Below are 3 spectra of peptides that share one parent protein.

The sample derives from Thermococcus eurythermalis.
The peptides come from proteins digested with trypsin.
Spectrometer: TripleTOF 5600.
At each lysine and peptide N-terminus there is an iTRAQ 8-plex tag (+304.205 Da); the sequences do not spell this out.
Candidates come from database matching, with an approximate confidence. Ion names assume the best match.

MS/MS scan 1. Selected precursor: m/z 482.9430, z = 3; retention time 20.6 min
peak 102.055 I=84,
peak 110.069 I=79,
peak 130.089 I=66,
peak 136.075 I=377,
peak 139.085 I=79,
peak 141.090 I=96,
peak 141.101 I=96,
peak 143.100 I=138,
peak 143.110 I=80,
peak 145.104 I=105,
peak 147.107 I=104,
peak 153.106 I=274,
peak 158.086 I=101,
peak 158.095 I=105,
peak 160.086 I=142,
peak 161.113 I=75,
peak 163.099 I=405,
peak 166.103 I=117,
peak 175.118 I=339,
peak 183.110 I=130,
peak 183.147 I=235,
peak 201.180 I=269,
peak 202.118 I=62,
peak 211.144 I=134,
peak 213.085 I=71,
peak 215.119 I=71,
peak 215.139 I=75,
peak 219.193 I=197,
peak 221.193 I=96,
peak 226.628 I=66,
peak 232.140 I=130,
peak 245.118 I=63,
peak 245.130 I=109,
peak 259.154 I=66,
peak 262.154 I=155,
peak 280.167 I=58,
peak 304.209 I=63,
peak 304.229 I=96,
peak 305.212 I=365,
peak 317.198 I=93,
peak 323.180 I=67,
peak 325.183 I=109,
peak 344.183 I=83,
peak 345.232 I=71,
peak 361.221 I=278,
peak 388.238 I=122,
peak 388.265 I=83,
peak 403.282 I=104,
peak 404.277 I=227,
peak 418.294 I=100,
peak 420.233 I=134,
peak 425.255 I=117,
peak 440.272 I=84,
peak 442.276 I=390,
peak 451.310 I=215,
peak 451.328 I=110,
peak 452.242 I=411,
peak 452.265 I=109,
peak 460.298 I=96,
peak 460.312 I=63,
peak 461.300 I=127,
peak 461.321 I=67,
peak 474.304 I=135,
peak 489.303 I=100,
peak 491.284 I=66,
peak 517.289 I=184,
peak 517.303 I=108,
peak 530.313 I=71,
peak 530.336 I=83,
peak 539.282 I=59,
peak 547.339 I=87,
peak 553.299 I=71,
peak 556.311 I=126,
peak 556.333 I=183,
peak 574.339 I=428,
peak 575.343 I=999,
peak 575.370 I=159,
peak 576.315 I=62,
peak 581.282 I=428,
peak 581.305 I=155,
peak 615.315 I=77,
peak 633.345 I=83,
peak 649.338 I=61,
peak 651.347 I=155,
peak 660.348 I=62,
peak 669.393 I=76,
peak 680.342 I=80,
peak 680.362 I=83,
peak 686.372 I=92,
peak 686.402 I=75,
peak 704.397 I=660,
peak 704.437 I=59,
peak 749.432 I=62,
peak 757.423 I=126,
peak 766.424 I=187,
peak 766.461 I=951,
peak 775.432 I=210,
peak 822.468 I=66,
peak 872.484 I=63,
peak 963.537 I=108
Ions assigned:
m/z 175.12: y1
m/z 262.15: y2
m/z 361.22: y3
m/z 474.30: y4
m/z 704.40: y6
m/z 775.43: y7
m/z 404.28: b1
m/z 461.30: b2
m/z 575.34: b3
m/z 872.48: b6
m/z 158.10: y1-NH3
m/z 686.37: y6-H2O
m/z 344.18: y6-NH3^2+
m/z 757.42: y7-H2O
m/z 102.06: E immonium
m/z 305.21: tag ion
First choice: VGNPAETLVSR
Reliability: high

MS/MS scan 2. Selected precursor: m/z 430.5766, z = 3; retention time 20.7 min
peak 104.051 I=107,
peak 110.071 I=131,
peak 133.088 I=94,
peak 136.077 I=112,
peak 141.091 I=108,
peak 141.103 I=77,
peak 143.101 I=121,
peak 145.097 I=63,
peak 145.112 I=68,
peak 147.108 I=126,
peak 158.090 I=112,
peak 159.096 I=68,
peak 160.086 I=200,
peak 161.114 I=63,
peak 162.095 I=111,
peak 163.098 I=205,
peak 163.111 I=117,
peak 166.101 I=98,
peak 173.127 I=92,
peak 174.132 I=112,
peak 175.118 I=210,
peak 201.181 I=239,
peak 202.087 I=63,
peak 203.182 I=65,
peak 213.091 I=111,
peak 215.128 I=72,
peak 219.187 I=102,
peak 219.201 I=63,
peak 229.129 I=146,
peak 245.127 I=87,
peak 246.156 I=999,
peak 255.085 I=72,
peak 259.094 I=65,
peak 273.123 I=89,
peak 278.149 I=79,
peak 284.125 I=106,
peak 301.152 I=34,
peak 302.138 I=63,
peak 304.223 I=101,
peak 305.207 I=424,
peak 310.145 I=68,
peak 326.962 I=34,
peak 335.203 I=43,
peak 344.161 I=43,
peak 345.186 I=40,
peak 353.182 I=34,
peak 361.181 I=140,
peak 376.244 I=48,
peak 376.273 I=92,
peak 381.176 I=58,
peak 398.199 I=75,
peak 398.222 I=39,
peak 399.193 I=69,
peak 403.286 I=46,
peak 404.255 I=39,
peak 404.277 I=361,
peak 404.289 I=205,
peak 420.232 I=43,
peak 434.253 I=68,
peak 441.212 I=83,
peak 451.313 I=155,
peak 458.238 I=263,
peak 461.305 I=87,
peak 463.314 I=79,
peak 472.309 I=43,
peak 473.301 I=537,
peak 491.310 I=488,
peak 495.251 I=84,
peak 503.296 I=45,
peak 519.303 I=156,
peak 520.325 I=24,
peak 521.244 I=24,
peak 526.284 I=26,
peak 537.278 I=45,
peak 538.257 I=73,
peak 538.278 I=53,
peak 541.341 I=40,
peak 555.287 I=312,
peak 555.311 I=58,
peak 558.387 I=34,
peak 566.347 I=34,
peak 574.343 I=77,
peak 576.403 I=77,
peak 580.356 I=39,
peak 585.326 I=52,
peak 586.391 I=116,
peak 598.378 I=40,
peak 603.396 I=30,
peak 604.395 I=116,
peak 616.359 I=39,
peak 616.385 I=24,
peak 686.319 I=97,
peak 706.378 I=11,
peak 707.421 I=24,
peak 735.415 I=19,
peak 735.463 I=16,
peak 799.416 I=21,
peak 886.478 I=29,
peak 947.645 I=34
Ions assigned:
m/z 175.12: y1
m/z 246.16: y2
m/z 361.18: y3
m/z 458.24: y4
m/z 555.29: y5
m/z 278.15: y5^2+
m/z 686.32: y6
m/z 799.42: y7
m/z 404.28: b1
m/z 491.31: b2
m/z 604.40: b3
m/z 158.09: y1-NH3
m/z 229.13: y2-NH3
m/z 344.16: y3-NH3
m/z 441.21: y4-NH3
m/z 537.28: y5-H2O
m/z 538.26: y5-NH3
m/z 473.30: b2-H2O
m/z 586.39: b3-H2O
m/z 463.31: a2
m/z 576.40: a3
m/z 284.13: int. PDA
m/z 381.18: int. PPDA
m/z 104.05: M immonium
First choice: VSIMPPDAR
Reliability: high

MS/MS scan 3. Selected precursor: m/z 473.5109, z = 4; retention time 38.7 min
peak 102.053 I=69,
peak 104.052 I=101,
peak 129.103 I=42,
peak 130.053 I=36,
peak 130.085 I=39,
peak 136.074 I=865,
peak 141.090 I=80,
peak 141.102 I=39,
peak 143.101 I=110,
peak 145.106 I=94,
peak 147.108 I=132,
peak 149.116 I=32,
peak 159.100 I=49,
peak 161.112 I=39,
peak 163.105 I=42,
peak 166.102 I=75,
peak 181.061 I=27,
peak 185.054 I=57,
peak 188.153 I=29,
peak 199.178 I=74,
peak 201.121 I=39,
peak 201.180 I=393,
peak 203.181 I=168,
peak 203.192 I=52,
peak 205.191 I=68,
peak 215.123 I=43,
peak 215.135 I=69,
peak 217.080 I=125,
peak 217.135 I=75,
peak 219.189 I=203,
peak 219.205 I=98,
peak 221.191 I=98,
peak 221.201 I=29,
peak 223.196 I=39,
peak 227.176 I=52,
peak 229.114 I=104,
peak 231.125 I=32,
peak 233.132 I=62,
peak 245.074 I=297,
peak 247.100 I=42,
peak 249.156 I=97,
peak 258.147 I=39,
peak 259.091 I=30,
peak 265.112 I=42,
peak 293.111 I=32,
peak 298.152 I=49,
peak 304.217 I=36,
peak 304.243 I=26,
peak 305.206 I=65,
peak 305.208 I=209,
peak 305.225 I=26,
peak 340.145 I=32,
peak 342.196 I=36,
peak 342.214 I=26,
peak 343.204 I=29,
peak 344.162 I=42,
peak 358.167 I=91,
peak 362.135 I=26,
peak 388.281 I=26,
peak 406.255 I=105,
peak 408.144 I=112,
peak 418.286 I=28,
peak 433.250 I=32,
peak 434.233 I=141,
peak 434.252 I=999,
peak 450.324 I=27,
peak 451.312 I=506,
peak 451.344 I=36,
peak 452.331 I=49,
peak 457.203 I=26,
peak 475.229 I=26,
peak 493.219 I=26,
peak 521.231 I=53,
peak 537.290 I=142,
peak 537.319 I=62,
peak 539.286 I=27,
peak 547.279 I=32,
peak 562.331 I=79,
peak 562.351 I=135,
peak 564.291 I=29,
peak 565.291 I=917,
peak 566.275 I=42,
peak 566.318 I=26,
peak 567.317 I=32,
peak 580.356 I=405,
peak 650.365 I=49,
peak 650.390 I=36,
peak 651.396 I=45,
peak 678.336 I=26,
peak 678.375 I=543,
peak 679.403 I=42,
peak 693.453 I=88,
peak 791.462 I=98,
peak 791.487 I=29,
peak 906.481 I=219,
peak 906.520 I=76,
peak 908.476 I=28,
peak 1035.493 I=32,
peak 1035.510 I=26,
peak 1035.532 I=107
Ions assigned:
m/z 451.31: y1
m/z 580.36: y2
m/z 693.45: y3
m/z 434.25: b1
m/z 565.29: b2
m/z 678.38: b3
m/z 791.46: b4
m/z 906.48: b5
m/z 1035.53: b6
m/z 562.35: y2-H2O
m/z 547.28: b2-H2O
m/z 406.26: a1
m/z 537.29: a2
m/z 650.39: a3
m/z 199.18: int. LI-CO
m/z 217.08: int. DE-CO
m/z 227.18: int. LI
m/z 245.07: int. DE
m/z 293.11: int. EY
m/z 102.05: E immonium
m/z 104.05: M immonium
m/z 136.07: Y immonium
m/z 305.21: tag ion
First choice: EMLIDEYLEK
Reliability: high

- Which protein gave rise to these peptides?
  Small ribosomal subunit protein uS3 (rps3, A0A097QTF2).

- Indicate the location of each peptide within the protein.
  EMLIDEYLEK (14-23), VGNPAETLVSR (154-164), VSIMPPDAR (180-188).

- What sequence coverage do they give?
  They cover 30 of 209 residues (14%).